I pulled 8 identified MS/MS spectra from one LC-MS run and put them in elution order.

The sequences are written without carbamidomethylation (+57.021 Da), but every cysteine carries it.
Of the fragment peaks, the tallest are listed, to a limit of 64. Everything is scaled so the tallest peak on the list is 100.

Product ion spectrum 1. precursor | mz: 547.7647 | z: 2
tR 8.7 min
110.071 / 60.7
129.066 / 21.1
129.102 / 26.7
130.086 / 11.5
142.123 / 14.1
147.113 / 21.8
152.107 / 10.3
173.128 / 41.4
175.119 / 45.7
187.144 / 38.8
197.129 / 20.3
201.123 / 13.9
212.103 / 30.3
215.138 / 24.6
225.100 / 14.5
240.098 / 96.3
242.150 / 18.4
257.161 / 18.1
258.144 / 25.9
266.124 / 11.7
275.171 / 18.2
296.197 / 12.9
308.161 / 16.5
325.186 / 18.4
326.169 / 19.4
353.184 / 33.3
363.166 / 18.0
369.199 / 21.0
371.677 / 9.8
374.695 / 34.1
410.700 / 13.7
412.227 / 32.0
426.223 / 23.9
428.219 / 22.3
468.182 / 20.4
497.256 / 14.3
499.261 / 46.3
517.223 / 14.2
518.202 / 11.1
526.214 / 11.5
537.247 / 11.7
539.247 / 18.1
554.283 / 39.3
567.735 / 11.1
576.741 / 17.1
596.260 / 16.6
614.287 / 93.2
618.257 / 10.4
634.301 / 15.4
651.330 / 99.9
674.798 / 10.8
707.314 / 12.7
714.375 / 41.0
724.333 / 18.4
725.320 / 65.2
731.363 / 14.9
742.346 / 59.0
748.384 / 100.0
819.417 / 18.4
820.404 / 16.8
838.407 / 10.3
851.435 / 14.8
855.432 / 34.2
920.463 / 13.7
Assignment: (pyro)-QQLNESHQK [99%]
Fragment ions: 240.098 -> b2, 725.320 -> y6-NH3, 110.071 -> H immonium, 742.346 -> y6, 499.261 -> y4, 855.432 -> y7, 353.184 -> b3, 412.227 -> y3, 212.103 -> a2, 129.102 -> y1-H2O, 258.144 -> y2-NH3, 428.219 -> y7(2+), 147.113 -> y1, 468.182 -> int. NESH, 325.186 -> a3, 724.333 -> y6-H2O, 275.171 -> y2, 257.161 -> y2-H2O, 539.247 -> precursor-NH3(2+), 363.166 -> y6-NH3(2+), 130.086 -> y1-NH3, 838.407 -> y7-NH3, 371.677 -> y6(2+)

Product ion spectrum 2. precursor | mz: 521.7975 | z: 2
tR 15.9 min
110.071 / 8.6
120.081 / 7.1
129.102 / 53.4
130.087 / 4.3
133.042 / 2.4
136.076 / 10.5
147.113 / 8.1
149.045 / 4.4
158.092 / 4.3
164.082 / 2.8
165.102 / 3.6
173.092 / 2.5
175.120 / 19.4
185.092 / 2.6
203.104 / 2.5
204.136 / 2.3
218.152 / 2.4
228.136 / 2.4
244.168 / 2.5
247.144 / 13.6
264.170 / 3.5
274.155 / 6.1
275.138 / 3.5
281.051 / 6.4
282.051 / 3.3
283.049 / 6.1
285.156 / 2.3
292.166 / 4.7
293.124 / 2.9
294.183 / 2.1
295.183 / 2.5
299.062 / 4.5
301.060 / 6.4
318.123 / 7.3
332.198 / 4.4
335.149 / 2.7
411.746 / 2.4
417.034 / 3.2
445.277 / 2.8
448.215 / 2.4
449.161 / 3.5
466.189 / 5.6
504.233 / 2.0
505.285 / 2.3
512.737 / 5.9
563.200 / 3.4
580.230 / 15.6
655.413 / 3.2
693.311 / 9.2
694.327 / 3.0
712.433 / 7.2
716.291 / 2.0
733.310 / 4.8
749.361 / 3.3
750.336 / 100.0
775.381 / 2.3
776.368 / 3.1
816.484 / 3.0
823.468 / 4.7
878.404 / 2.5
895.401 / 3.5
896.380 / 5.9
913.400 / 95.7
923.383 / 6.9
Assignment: TTQGPLINAK [90%]
Fragment ions: 129.102 -> y1-H2O, 147.113 -> y1, 712.433 -> y7, 823.468 -> y8-NH3, 332.198 -> y3, 130.087 -> y1-NH3, 655.413 -> y6, 445.277 -> y4, 185.092 -> b2-H2O, 203.104 -> b2, 218.152 -> y2

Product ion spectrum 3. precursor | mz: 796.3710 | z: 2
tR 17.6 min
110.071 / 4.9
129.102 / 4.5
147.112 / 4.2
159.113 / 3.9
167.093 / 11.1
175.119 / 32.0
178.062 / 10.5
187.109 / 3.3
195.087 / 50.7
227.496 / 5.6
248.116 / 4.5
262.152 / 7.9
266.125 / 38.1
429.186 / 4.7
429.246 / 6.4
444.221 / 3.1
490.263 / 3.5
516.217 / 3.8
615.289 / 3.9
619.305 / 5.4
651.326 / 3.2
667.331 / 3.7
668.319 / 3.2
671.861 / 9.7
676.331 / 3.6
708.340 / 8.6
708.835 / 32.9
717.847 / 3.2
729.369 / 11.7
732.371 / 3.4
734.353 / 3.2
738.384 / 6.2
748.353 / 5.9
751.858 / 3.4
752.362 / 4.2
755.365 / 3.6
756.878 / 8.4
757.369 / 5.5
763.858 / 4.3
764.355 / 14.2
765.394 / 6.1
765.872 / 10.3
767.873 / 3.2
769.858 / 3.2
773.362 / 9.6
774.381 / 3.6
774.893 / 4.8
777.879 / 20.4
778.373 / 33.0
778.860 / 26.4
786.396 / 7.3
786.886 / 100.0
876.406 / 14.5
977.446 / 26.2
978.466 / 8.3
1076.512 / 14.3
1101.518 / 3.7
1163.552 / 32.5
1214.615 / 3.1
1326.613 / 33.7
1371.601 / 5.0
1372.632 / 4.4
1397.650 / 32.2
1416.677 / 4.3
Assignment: GHAYSVTGAEEVESR [99%]
Fragment ions: 195.087 -> b2, 266.125 -> b3, 1326.613 -> y12, 1163.552 -> y11, 1397.650 -> y13, 175.119 -> y1, 977.446 -> y9, 876.406 -> y8, 1076.512 -> y10, 167.093 -> a2, 773.362 -> b8, 262.152 -> y2, 748.353 -> y6, 619.305 -> y5, 110.071 -> H immonium, 429.186 -> b4, 248.116 -> b3-H2O, 615.289 -> b6, 159.113 -> int. SV-CO, 516.217 -> b5, 490.263 -> y4, 187.109 -> int. SV

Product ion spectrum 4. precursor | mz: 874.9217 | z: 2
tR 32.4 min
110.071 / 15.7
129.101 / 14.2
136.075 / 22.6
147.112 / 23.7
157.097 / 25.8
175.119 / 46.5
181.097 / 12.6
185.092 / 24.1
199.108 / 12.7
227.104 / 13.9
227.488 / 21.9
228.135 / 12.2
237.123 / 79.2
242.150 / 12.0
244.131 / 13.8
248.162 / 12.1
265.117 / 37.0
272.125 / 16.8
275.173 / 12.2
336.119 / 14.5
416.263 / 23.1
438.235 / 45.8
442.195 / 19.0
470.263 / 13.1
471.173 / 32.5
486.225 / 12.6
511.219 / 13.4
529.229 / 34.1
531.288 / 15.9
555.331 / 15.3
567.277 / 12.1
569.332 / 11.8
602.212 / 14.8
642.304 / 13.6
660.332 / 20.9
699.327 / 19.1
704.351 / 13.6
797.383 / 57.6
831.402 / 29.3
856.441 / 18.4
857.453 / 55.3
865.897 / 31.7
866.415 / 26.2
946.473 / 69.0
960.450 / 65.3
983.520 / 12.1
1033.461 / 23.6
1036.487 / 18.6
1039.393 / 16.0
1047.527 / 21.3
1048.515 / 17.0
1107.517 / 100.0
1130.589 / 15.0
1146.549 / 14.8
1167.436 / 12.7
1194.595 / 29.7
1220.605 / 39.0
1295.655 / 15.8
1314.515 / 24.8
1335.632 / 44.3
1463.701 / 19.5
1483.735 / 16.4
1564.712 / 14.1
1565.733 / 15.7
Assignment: SPTQDIFYHEDQIR [90%]
Fragment ions: 1107.517 -> y8, 960.450 -> y7, 797.383 -> y6, 175.119 -> y1, 1335.632 -> y10, 1220.605 -> y9, 529.229 -> b5, 865.897 -> precursor-H2O(2+), 831.402 -> y13(2+), 866.415 -> precursor-NH3(2+), 157.097 -> a2, 185.092 -> b2, 416.263 -> y3, 136.075 -> Y immonium, 660.332 -> y5, 1463.701 -> y11, 442.195 -> int. PTQD, 531.288 -> y4, 110.071 -> H immonium, 1564.712 -> y12, 642.304 -> b6, 511.219 -> b5-H2O, 199.108 -> int. PT, 181.097 -> int. PT-H2O, 242.150 -> int. QI

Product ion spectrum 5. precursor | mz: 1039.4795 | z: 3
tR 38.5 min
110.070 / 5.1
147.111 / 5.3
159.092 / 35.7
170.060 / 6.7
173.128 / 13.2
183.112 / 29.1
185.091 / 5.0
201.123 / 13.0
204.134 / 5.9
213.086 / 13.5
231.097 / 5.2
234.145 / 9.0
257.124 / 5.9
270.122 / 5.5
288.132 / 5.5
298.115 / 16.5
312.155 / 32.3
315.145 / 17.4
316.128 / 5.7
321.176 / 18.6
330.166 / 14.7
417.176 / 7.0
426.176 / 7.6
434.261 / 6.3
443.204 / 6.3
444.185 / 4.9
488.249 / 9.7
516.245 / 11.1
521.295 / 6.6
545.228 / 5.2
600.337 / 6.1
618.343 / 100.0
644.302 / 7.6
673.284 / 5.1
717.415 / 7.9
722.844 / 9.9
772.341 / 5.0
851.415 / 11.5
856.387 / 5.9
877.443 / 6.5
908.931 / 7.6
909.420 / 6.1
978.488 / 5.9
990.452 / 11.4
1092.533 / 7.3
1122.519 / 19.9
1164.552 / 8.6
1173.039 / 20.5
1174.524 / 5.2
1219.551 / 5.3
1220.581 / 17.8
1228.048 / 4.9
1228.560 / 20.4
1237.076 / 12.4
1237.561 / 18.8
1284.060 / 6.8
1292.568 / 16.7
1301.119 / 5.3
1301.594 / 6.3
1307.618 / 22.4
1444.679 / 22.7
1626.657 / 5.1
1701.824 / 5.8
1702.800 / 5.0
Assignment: VTEWQQTYTYDSGIHSGANTCVPSLSSK [99%]
Fragment ions: 618.343 -> y6, 159.092 -> W immonium, 312.155 -> b3-H2O, 183.112 -> b2-H2O, 1444.679 -> y14, 1307.618 -> y13, 1173.039 -> y22(2+), 1228.560 -> y23-NH3(2+), 1122.519 -> y21(2+), 321.176 -> y3, 1220.581 -> y12, 315.145 -> int. WQ, 1292.568 -> y24-NH3(2+), 330.166 -> b3, 213.086 -> int. TE-H2O, 173.128 -> a2, 201.123 -> b2, 1237.076 -> y23(2+), 851.415 -> y17(2+), 990.452 -> y19(2+), 516.245 -> b4, 722.844 -> y14(2+), 488.249 -> a4, 234.145 -> y2, 717.415 -> y7, 426.176 -> int. EWQ-H2O, 908.931 -> y18(2+), 644.302 -> b5, 1092.533 -> y10, 417.176 -> int. TEW, 521.295 -> y5, 877.443 -> y8, 434.261 -> y4, 443.204 -> int. WQQ, 600.337 -> y6-H2O, 257.124 -> int. QQ, 978.488 -> y9, 856.387 -> b7-NH3, 1701.824 -> y17, 316.128 -> int. EW, 288.132 -> int. EW-CO, 147.111 -> y1, 231.097 -> int. TE, 110.070 -> H immonium, 185.091 -> int. PS, 1228.048 -> y23-H2O(2+), 444.185 -> int. EWQ

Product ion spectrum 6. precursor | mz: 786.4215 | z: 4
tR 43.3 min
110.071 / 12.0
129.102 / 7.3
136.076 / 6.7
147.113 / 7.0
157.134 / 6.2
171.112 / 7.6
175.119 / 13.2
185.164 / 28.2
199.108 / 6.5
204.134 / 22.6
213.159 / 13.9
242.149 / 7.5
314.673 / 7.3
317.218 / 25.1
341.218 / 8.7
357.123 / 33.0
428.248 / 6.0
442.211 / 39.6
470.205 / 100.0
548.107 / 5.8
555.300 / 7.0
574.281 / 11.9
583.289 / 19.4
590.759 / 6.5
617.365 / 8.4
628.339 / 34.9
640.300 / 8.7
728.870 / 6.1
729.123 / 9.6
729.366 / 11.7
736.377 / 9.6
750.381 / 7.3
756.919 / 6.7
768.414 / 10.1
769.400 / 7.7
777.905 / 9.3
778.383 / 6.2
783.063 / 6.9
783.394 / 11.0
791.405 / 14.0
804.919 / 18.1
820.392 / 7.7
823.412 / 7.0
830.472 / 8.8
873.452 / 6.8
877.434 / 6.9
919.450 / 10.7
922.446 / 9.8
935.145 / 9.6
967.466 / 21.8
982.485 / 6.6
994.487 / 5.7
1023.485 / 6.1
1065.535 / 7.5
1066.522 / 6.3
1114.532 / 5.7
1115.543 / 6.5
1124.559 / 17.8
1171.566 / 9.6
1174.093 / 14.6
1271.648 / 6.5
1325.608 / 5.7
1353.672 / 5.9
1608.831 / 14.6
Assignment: VIQPTSGIVGNLSMHPELSNTHNVIVTER [90%]
Fragment ions: 185.164 -> a2, 804.919 -> y14(2+), 1124.559 -> y20(2+), 1174.093 -> y21(2+), 1608.831 -> y14, 213.159 -> b2, 175.119 -> y1, 110.071 -> H immonium, 783.394 -> y21(3+) iso1, 830.472 -> y7, 341.218 -> b3, 617.365 -> y5, 783.063 -> y21(3+), 873.452 -> y15(2+), 982.485 -> y17(2+)

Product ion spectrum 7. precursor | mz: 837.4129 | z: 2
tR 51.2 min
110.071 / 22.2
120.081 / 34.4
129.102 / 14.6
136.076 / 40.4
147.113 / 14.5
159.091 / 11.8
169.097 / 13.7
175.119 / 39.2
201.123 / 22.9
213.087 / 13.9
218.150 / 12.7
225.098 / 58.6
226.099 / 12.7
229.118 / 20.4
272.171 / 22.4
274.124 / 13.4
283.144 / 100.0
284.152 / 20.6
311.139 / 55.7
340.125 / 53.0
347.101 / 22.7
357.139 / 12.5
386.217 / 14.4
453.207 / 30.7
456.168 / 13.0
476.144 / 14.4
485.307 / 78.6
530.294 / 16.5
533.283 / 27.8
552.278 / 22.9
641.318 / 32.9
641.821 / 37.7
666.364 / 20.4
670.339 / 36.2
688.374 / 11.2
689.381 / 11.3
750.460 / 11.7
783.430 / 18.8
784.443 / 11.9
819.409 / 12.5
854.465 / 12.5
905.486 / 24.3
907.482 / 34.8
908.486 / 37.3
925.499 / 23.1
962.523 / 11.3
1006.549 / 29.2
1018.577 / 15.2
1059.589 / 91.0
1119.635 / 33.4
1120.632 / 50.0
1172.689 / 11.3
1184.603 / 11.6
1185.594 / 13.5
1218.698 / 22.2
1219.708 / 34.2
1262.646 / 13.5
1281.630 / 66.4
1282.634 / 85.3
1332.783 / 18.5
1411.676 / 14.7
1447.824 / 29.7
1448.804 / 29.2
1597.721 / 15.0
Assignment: FYSEELSALQKACK [90%]
Fragment ions: 283.144 -> a2, 311.139 -> b2, 136.076 -> Y immonium, 120.081 -> F immonium, 905.486 -> y8, 1018.577 -> y9, 129.102 -> y1-H2O, 147.113 -> y1

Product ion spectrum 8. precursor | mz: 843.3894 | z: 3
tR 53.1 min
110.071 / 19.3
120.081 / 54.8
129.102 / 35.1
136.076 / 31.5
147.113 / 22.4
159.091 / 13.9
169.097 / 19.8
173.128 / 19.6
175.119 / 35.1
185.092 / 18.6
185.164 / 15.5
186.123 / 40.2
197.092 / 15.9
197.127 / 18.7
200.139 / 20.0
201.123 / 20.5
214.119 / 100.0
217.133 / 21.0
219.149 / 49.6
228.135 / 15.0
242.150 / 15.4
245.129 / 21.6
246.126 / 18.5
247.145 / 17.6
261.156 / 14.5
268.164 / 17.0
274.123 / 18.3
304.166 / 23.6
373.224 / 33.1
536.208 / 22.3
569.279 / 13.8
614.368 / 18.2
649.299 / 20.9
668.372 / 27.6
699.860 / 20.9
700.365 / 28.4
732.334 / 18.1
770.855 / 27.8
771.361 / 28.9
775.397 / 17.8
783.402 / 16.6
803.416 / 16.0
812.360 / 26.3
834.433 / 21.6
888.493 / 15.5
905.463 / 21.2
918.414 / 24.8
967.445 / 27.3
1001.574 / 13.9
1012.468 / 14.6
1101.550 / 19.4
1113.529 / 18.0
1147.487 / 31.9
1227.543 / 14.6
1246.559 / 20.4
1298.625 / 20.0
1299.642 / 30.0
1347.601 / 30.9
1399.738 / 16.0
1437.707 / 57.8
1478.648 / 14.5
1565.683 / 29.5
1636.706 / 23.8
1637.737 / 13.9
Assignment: VFGAGYPSLASMTVNDWYEQHR [99%]
Fragment ions: 120.081 -> F immonium, 219.149 -> a2, 175.119 -> y1, 1147.487 -> y8, 136.076 -> Y immonium, 1347.601 -> y10, 1565.683 -> y12, 967.445 -> y16(2+), 918.414 -> y6, 1636.706 -> y13, 304.166 -> b3, 1246.559 -> y9, 110.071 -> H immonium, 732.334 -> y5, 247.145 -> b2, 1478.648 -> y11, 159.091 -> W immonium, 569.279 -> y4

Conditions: The sample was sourced from Bos taurus. Digested with trypsin. The peptide ions were fragmented by HCD; the mass spectrometer was Q Exactive HF.